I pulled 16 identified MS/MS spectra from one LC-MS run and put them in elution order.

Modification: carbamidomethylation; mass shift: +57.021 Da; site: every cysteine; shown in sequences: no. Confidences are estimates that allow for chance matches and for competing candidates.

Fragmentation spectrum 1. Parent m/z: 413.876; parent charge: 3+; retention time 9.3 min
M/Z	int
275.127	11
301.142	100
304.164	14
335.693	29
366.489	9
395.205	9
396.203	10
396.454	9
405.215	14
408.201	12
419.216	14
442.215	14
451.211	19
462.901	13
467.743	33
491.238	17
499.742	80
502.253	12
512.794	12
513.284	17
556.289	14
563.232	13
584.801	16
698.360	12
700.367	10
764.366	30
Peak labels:
m/z 499.742: y9++
m/z 467.743: y9-CH4SO++
m/z 764.366: y7
m/z 451.211: y8++
m/z 491.238: y9-NH3++
m/z 584.801: y11++
m/z 442.215: y8-H2O++
m/z 419.216: y8-CH4SO++
m/z 556.289: y10++
m/z 408.201: precursor-NH3+++
m/z 700.367: y7-CH4SO
Top candidate: AGIPHSSPQM[Oxidation]AK, 90%
Formula: C52H86N16O17S
Calculated monoisotopic mass: 1238.6078 Da
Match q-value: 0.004
From protein: 5'-nucleotidase family protein (MXAN_2470, Q1D9I3)
Species: Myxococcus xanthus

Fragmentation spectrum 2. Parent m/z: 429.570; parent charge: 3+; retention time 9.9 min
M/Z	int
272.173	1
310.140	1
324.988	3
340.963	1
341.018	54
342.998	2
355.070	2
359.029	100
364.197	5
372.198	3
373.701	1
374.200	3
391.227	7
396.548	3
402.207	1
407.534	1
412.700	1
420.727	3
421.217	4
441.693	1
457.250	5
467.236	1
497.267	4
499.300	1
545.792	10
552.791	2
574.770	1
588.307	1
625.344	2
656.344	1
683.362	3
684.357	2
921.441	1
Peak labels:
m/z 545.792: y10++
m/z 391.227: b4
m/z 364.197: y10+++
m/z 497.267: y9++
m/z 396.548: y11+++
m/z 656.344: b7-H2O
Top candidate: VPPPDPAQRPGR, 90%
Formula: C56H91N19O16
Calculated monoisotopic mass: 1285.6891 Da
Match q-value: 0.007
From protein: DnaJ domain protein (MXAN_0645, Q1DEL0)
Species: Myxococcus xanthus

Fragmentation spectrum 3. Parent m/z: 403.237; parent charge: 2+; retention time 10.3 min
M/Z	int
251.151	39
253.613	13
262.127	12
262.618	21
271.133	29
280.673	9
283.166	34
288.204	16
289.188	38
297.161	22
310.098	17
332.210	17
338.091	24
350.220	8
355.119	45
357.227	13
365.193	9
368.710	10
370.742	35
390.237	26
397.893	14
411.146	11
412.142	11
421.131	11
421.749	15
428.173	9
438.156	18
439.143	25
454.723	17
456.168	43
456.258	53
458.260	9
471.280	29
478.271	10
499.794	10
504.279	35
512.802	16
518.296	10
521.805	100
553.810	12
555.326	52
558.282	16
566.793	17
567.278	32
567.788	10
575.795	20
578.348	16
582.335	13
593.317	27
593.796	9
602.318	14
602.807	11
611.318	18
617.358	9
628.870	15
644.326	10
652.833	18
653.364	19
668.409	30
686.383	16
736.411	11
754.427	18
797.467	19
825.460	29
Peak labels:
m/z 456.258: y4
m/z 555.326: y5
m/z 251.151: b2
m/z 668.409: y6
m/z 332.210: b3-H2O
m/z 350.220: b3
Top candidate: HLVPSPR, 90%
Formula: C36H60N12O9
Calculated monoisotopic mass: 804.4606 Da
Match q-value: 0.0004
From protein: 2,3-bisphosphoglycerate-independent phosphoglycerate mutase (gpmI, Q1DCX8)
Species: Myxococcus xanthus
Likely also present: CGHTITVRPAGATAAK (4+), giving y3 289.188, b3 355.119, y4 390.237, b4 456.168, y6 518.296, y8 686.383

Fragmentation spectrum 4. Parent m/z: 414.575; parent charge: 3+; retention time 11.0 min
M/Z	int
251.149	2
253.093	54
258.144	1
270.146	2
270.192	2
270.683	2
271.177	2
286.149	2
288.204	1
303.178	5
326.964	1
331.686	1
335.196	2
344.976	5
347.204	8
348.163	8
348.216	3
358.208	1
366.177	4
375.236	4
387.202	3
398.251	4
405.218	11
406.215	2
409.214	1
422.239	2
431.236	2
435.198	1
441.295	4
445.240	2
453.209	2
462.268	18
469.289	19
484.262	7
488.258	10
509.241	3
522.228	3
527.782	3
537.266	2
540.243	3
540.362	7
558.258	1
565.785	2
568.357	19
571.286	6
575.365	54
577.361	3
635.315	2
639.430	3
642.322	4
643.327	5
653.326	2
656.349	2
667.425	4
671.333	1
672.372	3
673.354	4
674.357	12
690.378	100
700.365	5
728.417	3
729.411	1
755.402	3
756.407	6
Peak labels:
m/z 469.289: b4
m/z 568.357: b5
m/z 674.357: y7
m/z 488.258: y5
m/z 540.362: a5
m/z 756.407: y8-NH3
m/z 303.178: y3
m/z 441.295: a4
m/z 667.425: b6
m/z 398.251: b3
m/z 639.430: a6
m/z 431.236: y4
m/z 656.349: y7-H2O
m/z 270.192: b2
m/z 286.149: y3-NH3
m/z 558.258: y6-NH3
Top candidate: RLQAVVSGQGAR, 99%
Formula: C51H92N20O16
Calculated monoisotopic mass: 1240.7000 Da
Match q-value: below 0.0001
From protein: Uncharacterized protein (MXAN_0816, Q1DE44)
Species: Myxococcus xanthus
Likely also present: HDLSSLR (2+), giving b2 253.093, y2 288.204, b3 366.177, y3 375.236, b4 453.209, y4 462.268, b5 540.243, b6 653.326, y6 690.378

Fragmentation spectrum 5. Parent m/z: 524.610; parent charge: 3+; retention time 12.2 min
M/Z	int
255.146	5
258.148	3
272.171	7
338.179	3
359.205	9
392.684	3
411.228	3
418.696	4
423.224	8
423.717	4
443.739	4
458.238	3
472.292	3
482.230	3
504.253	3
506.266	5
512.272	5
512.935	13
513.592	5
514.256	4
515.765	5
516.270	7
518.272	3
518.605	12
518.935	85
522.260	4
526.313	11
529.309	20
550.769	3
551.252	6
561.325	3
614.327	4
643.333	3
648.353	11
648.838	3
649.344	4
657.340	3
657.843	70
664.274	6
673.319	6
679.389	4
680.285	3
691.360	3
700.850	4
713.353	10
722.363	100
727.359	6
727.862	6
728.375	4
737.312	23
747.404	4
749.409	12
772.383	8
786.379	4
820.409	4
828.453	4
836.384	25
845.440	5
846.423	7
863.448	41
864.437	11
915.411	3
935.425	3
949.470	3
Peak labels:
m/z 722.363: y13++
m/z 518.935: precursor-NH3+++
m/z 657.843: y12++
m/z 529.309: y5
m/z 518.605: precursor-H2O+++
m/z 713.353: y13-H2O++
m/z 359.205: y3
m/z 272.171: y2
m/z 255.146: y2-NH3
m/z 649.344: y12-H2O++ iso1
m/z 522.260: b9++
m/z 828.453: y8
m/z 614.327: y11++
m/z 258.148: b2
m/z 392.684: b7-NH3++
m/z 648.838: y12-H2O++
m/z 472.292: y4
m/z 550.769: b10++
Top candidate: KESNREGLEGISPR, 99%
Formula: C64H110N22O24
Calculated monoisotopic mass: 1570.8063 Da
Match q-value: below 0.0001
From protein: PrkA protein (prkA, Q1D060)
Species: Myxococcus xanthus

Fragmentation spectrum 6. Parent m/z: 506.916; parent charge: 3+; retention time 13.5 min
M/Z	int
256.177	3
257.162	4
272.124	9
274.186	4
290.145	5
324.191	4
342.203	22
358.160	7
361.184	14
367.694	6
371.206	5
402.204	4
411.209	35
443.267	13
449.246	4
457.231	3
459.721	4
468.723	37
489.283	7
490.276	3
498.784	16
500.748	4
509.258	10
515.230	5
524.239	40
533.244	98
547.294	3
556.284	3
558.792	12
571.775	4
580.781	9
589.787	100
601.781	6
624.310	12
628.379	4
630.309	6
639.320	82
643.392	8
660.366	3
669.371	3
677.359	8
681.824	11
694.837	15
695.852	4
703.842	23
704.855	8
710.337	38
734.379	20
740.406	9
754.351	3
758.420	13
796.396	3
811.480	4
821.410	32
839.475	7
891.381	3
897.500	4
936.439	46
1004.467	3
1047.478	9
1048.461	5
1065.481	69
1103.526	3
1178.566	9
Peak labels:
m/z 710.337: y13++
m/z 624.310: y11++
m/z 558.792: y10++
m/z 681.824: y12++
m/z 509.258: y9++
m/z 272.124: b3
m/z 500.748: y9-NH3++
m/z 547.294: y4
Top candidate: VGDMVQAGVDSERR, 90%
Formula: C60H103N21O23S
Calculated monoisotopic mass: 1517.7256 Da
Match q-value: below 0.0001
From protein: Alanine--tRNA ligase (alaS, Q1D084)
Species: Myxococcus xanthus

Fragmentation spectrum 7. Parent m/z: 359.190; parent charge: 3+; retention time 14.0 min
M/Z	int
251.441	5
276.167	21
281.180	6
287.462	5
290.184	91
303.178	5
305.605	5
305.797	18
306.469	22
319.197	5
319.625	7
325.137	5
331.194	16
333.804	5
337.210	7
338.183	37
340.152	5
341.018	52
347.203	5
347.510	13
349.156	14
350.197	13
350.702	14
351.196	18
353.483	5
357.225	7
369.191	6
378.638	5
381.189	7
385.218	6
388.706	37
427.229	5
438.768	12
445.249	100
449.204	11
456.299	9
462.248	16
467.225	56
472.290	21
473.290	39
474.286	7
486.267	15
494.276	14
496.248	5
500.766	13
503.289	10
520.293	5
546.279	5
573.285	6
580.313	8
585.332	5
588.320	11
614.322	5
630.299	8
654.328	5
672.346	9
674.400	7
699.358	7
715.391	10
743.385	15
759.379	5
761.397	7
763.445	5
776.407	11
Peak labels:
m/z 445.249: y7++
m/z 388.706: y6++
m/z 331.194: y5++
m/z 500.766: y8-H2O++
m/z 776.407: y6
m/z 759.379: y6-NH3
m/z 319.197: y3
Top candidate: GEIDRWTAK, 95%
Formula: C47H74N14O15
Calculated monoisotopic mass: 1074.5458 Da
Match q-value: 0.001
From protein: SsrA-binding protein (smpB, Q1DAN7)
Species: Myxococcus xanthus
Likely also present: HKDLLEYR (3+), giving y2 338.183, b3 381.189, y3 467.225, b4 494.276, y4 580.313

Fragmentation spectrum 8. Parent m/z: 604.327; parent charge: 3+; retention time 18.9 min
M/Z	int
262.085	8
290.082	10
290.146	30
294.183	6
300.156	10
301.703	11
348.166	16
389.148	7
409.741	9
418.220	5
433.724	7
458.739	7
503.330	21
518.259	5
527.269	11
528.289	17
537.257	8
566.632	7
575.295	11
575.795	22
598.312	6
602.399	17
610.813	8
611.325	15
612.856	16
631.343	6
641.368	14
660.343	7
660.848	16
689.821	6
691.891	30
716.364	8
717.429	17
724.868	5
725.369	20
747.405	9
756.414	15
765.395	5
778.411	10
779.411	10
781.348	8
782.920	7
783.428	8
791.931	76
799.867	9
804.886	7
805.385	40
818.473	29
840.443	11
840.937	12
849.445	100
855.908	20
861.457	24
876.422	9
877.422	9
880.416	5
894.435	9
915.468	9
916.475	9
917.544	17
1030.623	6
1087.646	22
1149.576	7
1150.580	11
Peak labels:
m/z 849.445: y16++
m/z 791.931: y15++
m/z 691.891: y13++
m/z 818.473: y7
m/z 1087.646: y10
m/z 503.330: y4
m/z 602.399: y5
m/z 528.289: y15+++
m/z 717.429: y6
m/z 917.544: y8
m/z 612.856: y11++
m/z 756.414: y14++
m/z 641.368: y12++
m/z 840.937: y16-NH3++
m/z 301.703: y5++
m/z 840.443: y16-H2O++
m/z 300.156: b3
m/z 747.405: y14-H2O++
m/z 894.435: b9
m/z 877.422: b9-H2O iso1
m/z 409.741: y7++
m/z 876.422: b9-H2O
m/z 783.428: y15-H2O++ iso1
m/z 781.348: b8
m/z 566.632: y16+++
m/z 782.920: y15-H2O++
m/z 1030.623: y9
Top candidate: IDAETGHGLVTDVSLKR, 99%
Formula: C77H131N23O27
Calculated monoisotopic mass: 1809.9585 Da
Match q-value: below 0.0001
From protein: CRISPR-associated protein, Csd3 family (csd3, Q1CWU3)
Species: Myxococcus xanthus
Likely also present: VTCEVAPHHFILDDR (3+), giving y2 290.146, y4 518.259, y5 631.343, y6 778.411, y7 915.468, y9 1149.576

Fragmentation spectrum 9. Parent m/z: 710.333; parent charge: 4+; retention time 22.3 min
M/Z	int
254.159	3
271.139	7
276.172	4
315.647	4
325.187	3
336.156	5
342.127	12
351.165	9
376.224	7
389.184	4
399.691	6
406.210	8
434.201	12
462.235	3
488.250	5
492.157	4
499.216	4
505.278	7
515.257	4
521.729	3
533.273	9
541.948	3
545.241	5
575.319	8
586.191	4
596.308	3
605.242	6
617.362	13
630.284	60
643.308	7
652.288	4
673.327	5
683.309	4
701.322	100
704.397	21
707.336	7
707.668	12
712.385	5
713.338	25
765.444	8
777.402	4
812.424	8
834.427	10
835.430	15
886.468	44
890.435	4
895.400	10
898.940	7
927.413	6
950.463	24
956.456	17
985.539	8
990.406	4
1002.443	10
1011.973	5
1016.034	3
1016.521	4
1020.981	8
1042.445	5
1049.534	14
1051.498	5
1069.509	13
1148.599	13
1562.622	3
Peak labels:
m/z 701.322: b7
m/z 630.284: b6
m/z 713.338: y19+++
m/z 950.463: y9
m/z 704.397: y7
m/z 956.456: y17++
m/z 835.430: y8
m/z 1049.534: y10
m/z 1069.509: y19++
m/z 1148.599: y11
m/z 617.362: y6
m/z 834.427: y15++
m/z 1002.443: b18++
m/z 895.400: b16++
m/z 351.165: b7++
m/z 1020.981: y18++
m/z 898.940: y16++
m/z 399.691: b8++
m/z 927.413: b9
m/z 1042.445: b10
m/z 712.385: y13++
m/z 1011.973: y18-H2O++
m/z 673.327: a7
m/z 315.647: b6++
m/z 276.172: FK internal
m/z 890.435: y16-NH3++
m/z 683.309: b7-H2O
m/z 515.257: b5
m/z 521.729: b10++
m/z 1562.622: b14
m/z 254.159: b2
Top candidate: RPSSSDAPEDEDEFKVVDMSGNTVVK, 99%
Formula: C118H188N32O47S
Calculated monoisotopic mass: 2837.3025 Da
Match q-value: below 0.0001
From protein: General secretory system II protein E, N-terminal domain protein (MXAN_1090, Q1DDC3)
Species: Myxococcus xanthus
Likely also present: AGAAYVPVDPAYPK (2+), giving b4 271.139, b5 434.201, b6 533.273, y5 575.319, y8 886.468, y9 985.539

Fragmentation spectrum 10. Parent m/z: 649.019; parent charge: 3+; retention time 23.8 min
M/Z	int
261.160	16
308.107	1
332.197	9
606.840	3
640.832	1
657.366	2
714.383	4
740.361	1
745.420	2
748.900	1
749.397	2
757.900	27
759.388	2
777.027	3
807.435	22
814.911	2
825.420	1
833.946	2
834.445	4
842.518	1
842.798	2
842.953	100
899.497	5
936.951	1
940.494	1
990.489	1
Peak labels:
m/z 842.953: y15++
m/z 757.900: y13++
m/z 807.435: y14++
m/z 261.160: b2
m/z 332.197: b3
m/z 899.497: y16++
m/z 714.383: y12++
m/z 834.445: y15-NH3++
m/z 606.840: y10++
m/z 833.946: y15-H2O++
m/z 657.366: y11++
m/z 745.420: y6
m/z 749.397: y13-H2O++ iso1
m/z 748.900: y13-H2O++
Top candidate: FIAVSNTPVRDEQLSLR, 99%
Formula: C85H141N25O27
Calculated monoisotopic mass: 1944.0429 Da
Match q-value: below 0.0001
From protein: Glycine--tRNA ligase beta subunit (glyS, Q1D7R9)
Species: Myxococcus xanthus

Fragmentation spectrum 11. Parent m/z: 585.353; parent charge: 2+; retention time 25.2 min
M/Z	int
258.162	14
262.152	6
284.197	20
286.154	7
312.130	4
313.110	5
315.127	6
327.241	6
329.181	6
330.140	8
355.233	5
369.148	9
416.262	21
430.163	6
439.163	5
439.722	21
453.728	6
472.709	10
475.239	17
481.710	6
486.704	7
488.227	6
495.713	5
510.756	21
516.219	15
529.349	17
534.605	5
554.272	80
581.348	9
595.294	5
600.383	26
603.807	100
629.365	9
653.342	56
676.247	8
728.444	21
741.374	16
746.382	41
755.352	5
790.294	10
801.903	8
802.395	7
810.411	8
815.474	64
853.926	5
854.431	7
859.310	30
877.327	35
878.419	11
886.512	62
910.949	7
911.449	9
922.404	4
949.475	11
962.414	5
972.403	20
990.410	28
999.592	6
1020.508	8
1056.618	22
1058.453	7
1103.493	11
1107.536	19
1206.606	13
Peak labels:
m/z 815.474: y8
m/z 886.512: y9
m/z 600.383: y6
m/z 1056.618: y11
m/z 728.444: y7
m/z 416.262: y4
m/z 284.197: b3
m/z 529.349: y5
m/z 329.181: GIAS internal
m/z 327.241: a4
m/z 999.592: y10
m/z 355.233: b4
Top candidate: IGIASQALGIAR, 99%
Formula: C51H92N16O15
Calculated monoisotopic mass: 1168.6928 Da
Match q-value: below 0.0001
From protein: Cyclohexane-1-carbonyl-CoA dehydrogenase (MXAN_3797, Q1D5U4)
Species: Myxococcus xanthus

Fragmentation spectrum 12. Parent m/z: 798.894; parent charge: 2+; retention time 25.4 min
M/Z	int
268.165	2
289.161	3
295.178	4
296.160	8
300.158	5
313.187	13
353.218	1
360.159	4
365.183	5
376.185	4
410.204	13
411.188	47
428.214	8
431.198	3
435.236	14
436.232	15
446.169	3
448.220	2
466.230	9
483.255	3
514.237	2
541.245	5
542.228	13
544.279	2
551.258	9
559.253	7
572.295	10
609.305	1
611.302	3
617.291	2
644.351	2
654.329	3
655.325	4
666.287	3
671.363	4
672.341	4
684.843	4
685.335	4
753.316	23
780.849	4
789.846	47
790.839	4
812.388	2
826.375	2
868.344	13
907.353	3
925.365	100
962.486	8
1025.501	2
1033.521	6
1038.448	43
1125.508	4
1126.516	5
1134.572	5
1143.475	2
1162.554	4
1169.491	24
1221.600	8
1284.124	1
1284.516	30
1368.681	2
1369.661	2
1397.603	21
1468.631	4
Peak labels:
m/z 435.236: y3
m/z 572.295: y4
m/z 962.486: y7
m/z 1221.600: y10
m/z 1033.521: y8
m/z 1134.572: y9
m/z 1162.554: b10
m/z 684.843: y11++
m/z 671.363: y5
m/z 376.185: b3
m/z 654.329: y5-NH3
m/z 611.302: y10++
m/z 617.291: b6-H2O
m/z 1025.501: b9
m/z 1368.681: y11
Top candidate: DLFSTAYQVHPYR, 90%
Formula: C74H105N19O21
Calculated monoisotopic mass: 1595.7732 Da
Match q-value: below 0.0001
From protein: Peptidase, M16 (Pitrilysin) family (MXAN_1141, Q1DD72)
Species: Myxococcus xanthus
Likely also present: QALDMLGDSDDFNR (2+), giving y2 289.161, b3 313.187, b4 428.214, y3 436.232, y4 551.258, b5 559.253, y5 666.287, b6 672.341, y6 753.316, y7 868.344, y8 925.365, y9 1038.448, y10 1169.491, y11 1284.516, y12 1397.603, y13 1468.631

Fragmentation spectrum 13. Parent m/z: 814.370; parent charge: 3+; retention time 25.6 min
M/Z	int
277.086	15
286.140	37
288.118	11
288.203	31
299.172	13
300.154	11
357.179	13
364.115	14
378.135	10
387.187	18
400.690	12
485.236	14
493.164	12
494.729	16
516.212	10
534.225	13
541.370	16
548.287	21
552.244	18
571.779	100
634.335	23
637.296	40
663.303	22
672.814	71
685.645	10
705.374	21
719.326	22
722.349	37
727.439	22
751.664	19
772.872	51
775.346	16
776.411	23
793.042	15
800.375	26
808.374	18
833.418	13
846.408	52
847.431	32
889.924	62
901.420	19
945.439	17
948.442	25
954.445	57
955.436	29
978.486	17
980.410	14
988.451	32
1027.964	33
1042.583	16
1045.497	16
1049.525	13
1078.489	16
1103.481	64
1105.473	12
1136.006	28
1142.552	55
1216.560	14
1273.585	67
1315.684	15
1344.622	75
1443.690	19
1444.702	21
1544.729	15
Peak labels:
m/z 1344.622: y12
m/z 672.814: y12++
m/z 1273.585: y11
m/z 1103.481: y9
m/z 889.924: y16++
m/z 954.445: y17++
m/z 846.408: y15++
m/z 772.872: y14++
m/z 637.296: y11++
m/z 286.140: b3
m/z 722.349: y13++
m/z 1027.964: y18++
m/z 988.451: y8
m/z 288.203: y2
m/z 1136.006: y20++
m/z 800.375: y6
m/z 719.326: y19+++
m/z 548.287: y4
m/z 1444.702: y13 iso1
m/z 1443.690: y13
m/z 901.420: y7
m/z 552.244: y9++
m/z 387.187: b4
m/z 808.374: precursor-H2O+++
m/z 945.439: y17-H2O++
m/z 494.729: y8++
m/z 1078.489: y19++
m/z 1544.729: y14
m/z 277.086: M[Oxidation]E internal
m/z 793.042: precursor-CH4SO+++
m/z 364.115: DTM[Oxidation] internal
m/z 1216.560: y10
m/z 980.410: b9-H2O
m/z 534.225: b5
m/z 400.690: y6++
m/z 288.118: ADT internal
m/z 378.135: TM[Oxidation]E internal
m/z 516.212: b5-H2O
Top candidate: VADTM[Oxidation]ESFTVAGIDSTHDEMLR, 99%
Formula: C101H161N27O39S2
Calculated monoisotopic mass: 2440.0886 Da
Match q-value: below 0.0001
From protein: PspA/IM30 family protein (MXAN_5703, Q1D0I2)
Species: Myxococcus xanthus
Likely also present: GELGQPPNGFPEDLR (2+), giving b3 300.154, b4 357.179, b5 485.236, y7 833.418

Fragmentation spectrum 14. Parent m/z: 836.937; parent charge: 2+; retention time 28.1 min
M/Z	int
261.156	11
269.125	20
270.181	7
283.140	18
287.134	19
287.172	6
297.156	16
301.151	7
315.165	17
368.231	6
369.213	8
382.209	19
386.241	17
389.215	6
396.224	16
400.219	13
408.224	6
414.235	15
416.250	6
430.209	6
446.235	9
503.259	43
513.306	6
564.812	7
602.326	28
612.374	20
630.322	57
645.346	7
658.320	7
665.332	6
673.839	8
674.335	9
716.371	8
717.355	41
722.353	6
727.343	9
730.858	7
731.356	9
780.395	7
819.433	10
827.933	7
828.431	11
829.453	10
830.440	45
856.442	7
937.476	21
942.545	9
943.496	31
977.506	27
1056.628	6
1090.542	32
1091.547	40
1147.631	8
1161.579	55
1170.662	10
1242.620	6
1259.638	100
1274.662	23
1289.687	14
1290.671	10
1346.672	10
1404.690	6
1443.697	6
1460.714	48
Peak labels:
m/z 1259.638: y13
m/z 630.322: y13++
m/z 1460.714: y16
m/z 830.440: y9
m/z 503.259: y6
m/z 717.355: y8
m/z 1091.547: y11
m/z 602.326: y7
m/z 977.506: y10
m/z 283.140: PAN internal
m/z 386.241: a5
m/z 315.165: y3-NH3
m/z 396.224: b5-H2O
m/z 414.235: b5
m/z 828.431: precursor-NH3++
m/z 261.156: y2
m/z 1346.672: y14
m/z 674.335: y14++ iso1
m/z 446.235: y5
m/z 731.356: y16++ iso1
m/z 673.839: y14++
m/z 658.320: PANFLD internal
m/z 301.151: VGGS internal
m/z 827.933: precursor-H2O++
m/z 270.181: b3
m/z 780.395: y17++
m/z 730.858: y16++
m/z 722.353: y16-NH3++
m/z 1242.620: y13-NH3
m/z 665.332: y14-NH3++
m/z 1443.697: y16-NH3
m/z 430.209: PANF internal
m/z 389.215: y4
Top candidate: LVGGSPANFLDVGGGANK, 99%
Formula: C73H117N21O24
Calculated monoisotopic mass: 1671.8580 Da
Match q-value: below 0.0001
From protein: Succinate--CoA ligase [ADP-forming] subunit beta (sucC, Q1D6I9)
Species: Myxococcus xanthus

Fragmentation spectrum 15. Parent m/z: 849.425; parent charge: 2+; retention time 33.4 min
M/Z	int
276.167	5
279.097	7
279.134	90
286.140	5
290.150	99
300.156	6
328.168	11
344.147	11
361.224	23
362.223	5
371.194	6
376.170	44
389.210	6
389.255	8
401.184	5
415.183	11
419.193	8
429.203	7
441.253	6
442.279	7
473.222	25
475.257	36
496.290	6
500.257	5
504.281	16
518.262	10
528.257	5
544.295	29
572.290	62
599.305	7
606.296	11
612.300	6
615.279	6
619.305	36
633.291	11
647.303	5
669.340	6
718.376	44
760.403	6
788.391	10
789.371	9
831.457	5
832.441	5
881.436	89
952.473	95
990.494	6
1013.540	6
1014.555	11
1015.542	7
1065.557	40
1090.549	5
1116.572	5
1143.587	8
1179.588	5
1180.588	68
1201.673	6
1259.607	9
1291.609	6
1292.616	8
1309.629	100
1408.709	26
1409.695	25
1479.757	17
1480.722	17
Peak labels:
m/z 1309.629: y11
m/z 290.150: b3
m/z 952.473: y8
m/z 881.436: y7
m/z 1180.588: y10
m/z 718.376: y6
m/z 1065.557: y9
m/z 619.305: y5
m/z 1408.709: y12
m/z 1479.757: y13
m/z 504.281: y4
m/z 415.183: AVED internal
m/z 633.291: b6
m/z 344.147: VED internal
m/z 518.262: b5
m/z 389.255: y3
m/z 1292.616: y11-NH3
m/z 300.156: AVE internal
m/z 371.194: AAVE internal
m/z 615.279: b6-H2O
m/z 276.167: y2
m/z 500.257: b5-H2O
Top candidate: FAAVEDLAYVDDLTR, 99%
Formula: C76H116N18O26
Calculated monoisotopic mass: 1696.8308 Da
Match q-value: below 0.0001
From protein: diguanylate cyclase (MXAN_4463, Q1D3Y9)
Species: Myxococcus xanthus

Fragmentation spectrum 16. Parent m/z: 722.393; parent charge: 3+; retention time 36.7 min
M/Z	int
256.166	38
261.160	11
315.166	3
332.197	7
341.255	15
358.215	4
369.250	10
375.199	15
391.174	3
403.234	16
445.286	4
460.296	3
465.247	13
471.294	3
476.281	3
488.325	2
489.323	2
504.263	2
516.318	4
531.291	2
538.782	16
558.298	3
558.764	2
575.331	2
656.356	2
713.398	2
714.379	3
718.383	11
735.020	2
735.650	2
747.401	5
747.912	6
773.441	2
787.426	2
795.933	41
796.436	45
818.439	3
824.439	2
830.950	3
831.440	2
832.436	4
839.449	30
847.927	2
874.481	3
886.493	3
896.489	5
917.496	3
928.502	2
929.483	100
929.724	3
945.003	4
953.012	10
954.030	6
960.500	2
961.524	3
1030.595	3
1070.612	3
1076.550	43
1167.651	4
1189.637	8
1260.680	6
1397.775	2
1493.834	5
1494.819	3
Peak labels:
m/z 796.436: y15++ iso1
m/z 795.933: y15++
m/z 839.449: y16++
m/z 375.199: b3
m/z 261.160: b2
m/z 953.012: y18++
m/z 1493.834: y14
m/z 747.401: y14++
m/z 1167.651: y10
m/z 830.950: y16-NH3++
m/z 315.166: NIS internal
m/z 917.496: y8
m/z 476.281: y4
m/z 818.439: y7
m/z 558.298: b5-NH3
m/z 1030.595: y9
m/z 787.426: y15-NH3++
m/z 575.331: y10-H2O++
Top candidate: FLNISPPSAAHLVNEVLTSR, 99%
Formula: C97H157N27O29
Calculated monoisotopic mass: 2164.1641 Da
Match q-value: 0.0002
From protein: Terpene synthase (MXAN_6247, Q1CYZ7)
Species: Myxococcus xanthus
Likely also present: LAAIFPNPFGIER (2+), giving b3 256.166, b4 369.250, b5 516.318, y6 718.383, y7 832.436, y8 929.483, y9 1076.550, y10 1189.637, y11 1260.680

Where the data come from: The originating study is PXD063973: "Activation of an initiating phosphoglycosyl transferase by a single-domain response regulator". Organism of origin: Myxococcus xanthus DK 1622. Sample conditions: strain: DK1622 background; material: cells. Digestion protease: trypsin. Data were collected with HCD fragmentation on Orbitrap Exploris 480.